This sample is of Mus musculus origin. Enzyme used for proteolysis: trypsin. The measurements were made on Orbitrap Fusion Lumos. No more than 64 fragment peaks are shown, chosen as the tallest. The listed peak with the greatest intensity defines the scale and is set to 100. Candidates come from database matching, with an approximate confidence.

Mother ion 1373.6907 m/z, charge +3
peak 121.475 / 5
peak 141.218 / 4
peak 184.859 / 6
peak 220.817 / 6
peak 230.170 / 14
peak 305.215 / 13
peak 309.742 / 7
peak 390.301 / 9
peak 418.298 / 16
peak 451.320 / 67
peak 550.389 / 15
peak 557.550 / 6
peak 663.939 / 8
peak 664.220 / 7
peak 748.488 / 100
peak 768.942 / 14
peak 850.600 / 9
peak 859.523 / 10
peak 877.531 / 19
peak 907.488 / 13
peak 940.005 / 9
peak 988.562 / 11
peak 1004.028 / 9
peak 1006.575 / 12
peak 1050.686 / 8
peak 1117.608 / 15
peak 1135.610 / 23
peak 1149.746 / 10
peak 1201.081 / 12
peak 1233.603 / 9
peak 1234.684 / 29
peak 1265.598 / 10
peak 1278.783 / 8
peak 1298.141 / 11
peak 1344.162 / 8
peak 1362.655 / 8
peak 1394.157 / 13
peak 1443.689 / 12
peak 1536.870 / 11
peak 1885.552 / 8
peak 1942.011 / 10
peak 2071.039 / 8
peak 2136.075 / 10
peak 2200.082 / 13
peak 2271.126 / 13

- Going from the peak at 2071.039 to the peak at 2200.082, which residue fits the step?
  The gap is 129.043, which matches glutamate (E), residue mass 129.043.

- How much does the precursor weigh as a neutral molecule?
  Result 4118.050 Da; calc: (m/z − 1.00728) × 3.

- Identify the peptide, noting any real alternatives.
  - [TMTpro]-IK[TMTpro]AEVEEEM[Oxidation]EEEEAEEEQVVEEEPTVK[TMTpro] (0.99)

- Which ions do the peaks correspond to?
  305.22,cleaved tag
390.30,a1
418.30,b1
451.32,y1
550.39,y2
748.49,y4
768.94,b8++
850.60,b2
859.52,y5-H2O
877.53,y5
988.56,y6-H2O
1006.58,y6
1050.69,b4
1117.61,y7-H2O
1135.61,y7
1149.75,b5
1234.68,y8
1278.78,b6
1536.87,b8
1942.01,b11
2071.04,b12
2136.08,b13-CH4SO
2200.08,b13
2271.13,b14